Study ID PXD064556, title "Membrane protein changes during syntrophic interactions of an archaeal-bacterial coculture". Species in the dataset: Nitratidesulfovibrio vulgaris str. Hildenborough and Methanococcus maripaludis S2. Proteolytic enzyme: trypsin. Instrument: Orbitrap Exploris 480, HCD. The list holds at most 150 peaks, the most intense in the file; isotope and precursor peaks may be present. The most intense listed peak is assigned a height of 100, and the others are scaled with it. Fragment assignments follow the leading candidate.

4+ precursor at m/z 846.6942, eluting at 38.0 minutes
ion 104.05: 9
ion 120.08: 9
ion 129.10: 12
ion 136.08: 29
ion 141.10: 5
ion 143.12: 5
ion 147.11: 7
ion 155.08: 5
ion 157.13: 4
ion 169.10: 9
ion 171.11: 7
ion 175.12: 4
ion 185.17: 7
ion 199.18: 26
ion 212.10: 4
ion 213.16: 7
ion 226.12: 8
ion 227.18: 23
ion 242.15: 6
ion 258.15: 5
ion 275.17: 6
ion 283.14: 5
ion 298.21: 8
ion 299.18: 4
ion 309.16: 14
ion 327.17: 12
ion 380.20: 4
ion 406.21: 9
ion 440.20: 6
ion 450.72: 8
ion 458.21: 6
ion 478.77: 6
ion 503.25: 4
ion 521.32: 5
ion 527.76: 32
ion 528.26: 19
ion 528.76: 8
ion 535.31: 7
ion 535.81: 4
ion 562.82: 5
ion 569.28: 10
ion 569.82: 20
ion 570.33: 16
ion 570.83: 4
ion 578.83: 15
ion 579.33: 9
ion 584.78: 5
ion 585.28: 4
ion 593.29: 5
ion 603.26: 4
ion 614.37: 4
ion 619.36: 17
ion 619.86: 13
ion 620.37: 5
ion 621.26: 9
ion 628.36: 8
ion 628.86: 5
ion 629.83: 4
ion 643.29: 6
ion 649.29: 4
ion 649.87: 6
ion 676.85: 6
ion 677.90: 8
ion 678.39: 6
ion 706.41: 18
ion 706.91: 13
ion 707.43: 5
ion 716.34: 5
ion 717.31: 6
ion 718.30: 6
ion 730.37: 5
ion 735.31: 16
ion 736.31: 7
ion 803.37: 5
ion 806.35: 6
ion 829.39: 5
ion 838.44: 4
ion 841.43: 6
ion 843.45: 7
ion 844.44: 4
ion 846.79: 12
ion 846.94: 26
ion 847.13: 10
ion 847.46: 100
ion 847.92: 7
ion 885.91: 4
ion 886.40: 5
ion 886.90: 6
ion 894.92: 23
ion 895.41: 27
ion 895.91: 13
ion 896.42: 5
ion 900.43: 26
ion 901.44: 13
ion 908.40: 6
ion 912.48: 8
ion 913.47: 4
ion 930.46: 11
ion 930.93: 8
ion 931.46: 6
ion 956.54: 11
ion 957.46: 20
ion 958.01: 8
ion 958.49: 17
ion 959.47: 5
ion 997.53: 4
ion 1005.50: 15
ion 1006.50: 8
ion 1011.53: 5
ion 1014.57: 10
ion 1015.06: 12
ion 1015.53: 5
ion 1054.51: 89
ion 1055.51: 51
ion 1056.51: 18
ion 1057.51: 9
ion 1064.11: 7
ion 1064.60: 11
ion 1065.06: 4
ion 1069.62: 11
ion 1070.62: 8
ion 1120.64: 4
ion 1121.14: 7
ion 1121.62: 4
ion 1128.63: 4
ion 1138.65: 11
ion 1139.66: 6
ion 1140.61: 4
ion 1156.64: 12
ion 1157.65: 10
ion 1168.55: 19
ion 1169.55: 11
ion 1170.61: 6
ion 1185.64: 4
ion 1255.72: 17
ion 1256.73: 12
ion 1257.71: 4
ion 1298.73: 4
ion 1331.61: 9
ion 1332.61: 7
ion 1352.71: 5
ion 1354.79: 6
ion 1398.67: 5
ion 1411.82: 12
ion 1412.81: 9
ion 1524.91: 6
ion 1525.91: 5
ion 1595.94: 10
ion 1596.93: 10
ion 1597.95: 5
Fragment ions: 104.05 = imm. M; 120.08 = imm. F; 129.10 = y1-H2O+; 136.08 = imm. Y; 141.10 = internal-AP-CO; 143.12 = internal-GI-CO; 147.11 = y1+; 155.08 = internal-PG; 169.10 = internal-AP; 171.11 = internal-GI; 199.18 = a2+; 212.10 = internal-PN; 226.12 = internal-PAG; 227.18 = b2+; 242.15 = internal-GIA; 258.15 = y2-NH3+; 275.17 = y2+; 283.14 = internal-PNA; 298.21 = b3+; 327.17 = internal-PAGT; 406.21 = y3+; 450.72 = y7++; 458.21 = internal-PAGTM; 478.77 = b9++; 527.76 = y9++; 528.26 = y9++ 13C; 528.76 = y9++ 13C2; 535.31 = b10++; 535.81 = b10++ 13C; 569.28 = y4+; 569.82 = b11-H2O++; 570.33 = b11-H2O++ 13C; 570.83 = b11-H2O++ 13C2; 578.83 = b11++; 579.33 = b11++ 13C; 584.78 = y10++; 585.28 = y10++ 13C; 619.36 = b12-H2O++; 619.86 = b12-H2O++ 13C; 628.36 = b12++; 628.86 = b12++ 13C; 677.90 = b13++; 706.41 = b14++; 706.91 = b14++ 13C; 716.34 = y5+; 803.37 = y6+; 885.91 = y16-H2O++; 886.40 = y16-NH3++; 886.90 = y16-NH3++ 13C; 894.92 = y16++; 895.41 = y16++ 13C; 895.91 = y16++ 13C2; 896.42 = y16++ 13C3; 900.43 = y7+; 901.44 = y7+ 13C; 956.54 = b9+; 957.46 = y8+; 1054.51 = y9+; 1055.51 = y9+ 13C; 1056.51 = y9+ 13C2; 1057.51 = y9+ 13C3; 1069.62 = b10+; 1070.62 = b10+ 13C; 1138.65 = b11-H2O+; 1139.66 = b11-H2O+ 13C; 1156.64 = b11+; 1157.65 = b11+ 13C; 1168.55 = y10+; 1169.55 = y10+ 13C; 1255.72 = b12+; 1256.73 = b12+ 13C; 1331.61 = y11+; 1332.61 = y11+ 13C; 1354.79 = b13+; 1411.82 = b14+; 1524.91 = b15+; 1525.91 = b15+ 13C; 1595.94 = b16+; 1596.93 = b16+ 13C; 1597.95 = b16+ 13C2
Proposed sequence: LLAYGRPNAISVVGIAPAGTMYNPGPSFYMQK
Probability: 0.99
PTMs: none | Calculated monoisotopic mass: 3382.7206 Da | Protein: Fructose-1,6-bisphosphatase (glpX, Q72BU5) | Observed mass: 3382.748 Da